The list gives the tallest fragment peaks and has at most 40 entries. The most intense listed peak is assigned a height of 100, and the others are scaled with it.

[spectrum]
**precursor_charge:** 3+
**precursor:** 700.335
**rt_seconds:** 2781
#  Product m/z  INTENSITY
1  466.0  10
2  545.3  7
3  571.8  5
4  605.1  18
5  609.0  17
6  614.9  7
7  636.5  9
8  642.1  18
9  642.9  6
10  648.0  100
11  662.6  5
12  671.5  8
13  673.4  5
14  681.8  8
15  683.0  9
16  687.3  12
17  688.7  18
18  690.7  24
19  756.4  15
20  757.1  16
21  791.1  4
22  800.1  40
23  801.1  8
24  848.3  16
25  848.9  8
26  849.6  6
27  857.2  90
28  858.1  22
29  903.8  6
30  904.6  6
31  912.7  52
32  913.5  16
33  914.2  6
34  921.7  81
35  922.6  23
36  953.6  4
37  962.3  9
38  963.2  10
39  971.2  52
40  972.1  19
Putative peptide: SAVENSTSDYDKEKLQER
Assignment confidence: high, 99%
Lower-ranked matches: none
Modified residues: none; Molecular formula: C86H139N25O36; Monoisotopic mass: 2097.9815 Da; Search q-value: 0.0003; Protein: Chaperonin CPN60-2, mitochondrial (KIW84_064624, A0A9D5ABC0); Position in protein: 382-399; Stretches of unproven order: S1-A2, T7-S8, Y10-D11, K12-E13, L15-E17
Annotated peaks: y7 2+ 466.0, y4 545.3, y9 2+ 605.1, y16 3+ 648.0, y10 2+ 662.6, y5 673.4, y12 2+ 756.4, y13 2+ 800.1, y14 2+ 857.2, y15 2+ 921.7, b17 2+ 963.2, y16 2+ 971.2

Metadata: Sampled organism(s): Lathyrus oleraceus. The study compares root proteome responses of a highly symbiotically responsive pea genotype (k-8274) and a low-responsive genotype (k-3358) grown in non-sterile soil. Plants were left uninoculated, given mineral nitrogen, inoculated with rhizobia, or co-inoculated with rhizobia and arbuscular mycorrhizal fungi, and roots were harvested after four weeks. This deposit holds only a subset of runs (control and rhizobia plus AMF). Experimental condition: strain: k-3358 (low responsive); material: root; treatment: non-inoculated control; time: 4 weeks growth; medium: non-sterile soil. Peptides were generated by digestion with trypsin. MS2 spectra: CID, acquired on LTQ Orbitrap. Fragment masses are of low resolution, good to about 0.5 m/z.